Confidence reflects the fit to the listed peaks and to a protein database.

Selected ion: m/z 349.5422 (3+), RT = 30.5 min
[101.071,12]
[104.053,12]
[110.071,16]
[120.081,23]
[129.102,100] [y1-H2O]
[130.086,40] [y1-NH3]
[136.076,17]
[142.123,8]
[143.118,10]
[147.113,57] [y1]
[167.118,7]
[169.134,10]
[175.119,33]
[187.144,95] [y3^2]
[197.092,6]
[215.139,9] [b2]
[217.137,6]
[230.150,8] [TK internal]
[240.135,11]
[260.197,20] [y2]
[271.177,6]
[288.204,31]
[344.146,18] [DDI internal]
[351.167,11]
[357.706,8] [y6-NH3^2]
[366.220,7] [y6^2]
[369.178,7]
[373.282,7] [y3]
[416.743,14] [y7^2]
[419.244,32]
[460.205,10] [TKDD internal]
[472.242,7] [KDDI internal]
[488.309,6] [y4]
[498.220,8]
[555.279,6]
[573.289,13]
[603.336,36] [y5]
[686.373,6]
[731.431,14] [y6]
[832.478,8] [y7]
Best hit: TLTKDDIIK
Confidence: 0.99
Share of listed intensity explained: 61%
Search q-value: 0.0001
Precursor neutral mass: 1045.605 Da
Order taken from the database: T1-L2

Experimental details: Derived from Cricetulus griseus. Sample details: strain: CHO-K1GS (non-antibody producing); material: cell pellet; medium: CD FortiCHO with 4 mM L-glutamine; treatment: cycloheximide before harvest; dose: 100 µg/ml for 5 min; time: 96 h (exponential phase). Digestion: trypsin. Fragment spectra were generated by HCD and measured on Orbitrap Eclipse.